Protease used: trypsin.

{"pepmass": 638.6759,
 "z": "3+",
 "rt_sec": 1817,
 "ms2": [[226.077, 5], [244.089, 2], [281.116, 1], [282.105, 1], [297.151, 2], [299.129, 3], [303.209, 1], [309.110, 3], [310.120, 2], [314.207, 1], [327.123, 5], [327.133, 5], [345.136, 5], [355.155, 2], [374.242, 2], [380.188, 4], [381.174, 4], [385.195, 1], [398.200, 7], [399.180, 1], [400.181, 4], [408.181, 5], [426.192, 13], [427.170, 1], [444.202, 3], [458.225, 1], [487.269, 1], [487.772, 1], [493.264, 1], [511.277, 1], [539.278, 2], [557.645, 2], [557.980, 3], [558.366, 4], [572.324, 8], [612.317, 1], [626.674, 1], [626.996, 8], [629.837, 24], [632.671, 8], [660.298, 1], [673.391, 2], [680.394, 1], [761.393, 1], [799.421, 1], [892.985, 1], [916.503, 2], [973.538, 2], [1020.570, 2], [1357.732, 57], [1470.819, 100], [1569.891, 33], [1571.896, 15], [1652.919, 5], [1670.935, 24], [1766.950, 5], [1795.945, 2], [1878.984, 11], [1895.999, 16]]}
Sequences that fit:
1. ENTVIVDGLGDKDAIAKR 0.99
Mods: none; Formula: C81H140N24O29; Precursor mass error: -8.3 ppm; Cleavages seen: 13 of 17; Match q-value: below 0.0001; Precursor neutral mass: 1913.006 Da
Matched peaks:
226.077 → b2-H2O
244.089 → b2
303.209 → y2
327.133 → b3-H2O
345.136 → b3
374.242 → y3
426.192 → b4-H2O
427.170 → b4-NH3
444.202 → b4
487.269 → y9²⁺
487.772 → y9²⁺ isotope
539.278 → b5-H2O
557.645 → y16³⁺
557.980 → y16³⁺ isotope
558.366 → y5
572.324 → y11²⁺
612.317 → b12-H2O²⁺
629.837 → y12²⁺
632.671 → precursor-H2O³⁺
673.391 → y6
892.985 → y17²⁺
916.503 → y8
973.538 → y9
1357.732 → y13
1470.819 → y14
1569.891 → y15
1652.919 → y16-H2O
1670.935 → y16
1766.950 → y17-H2O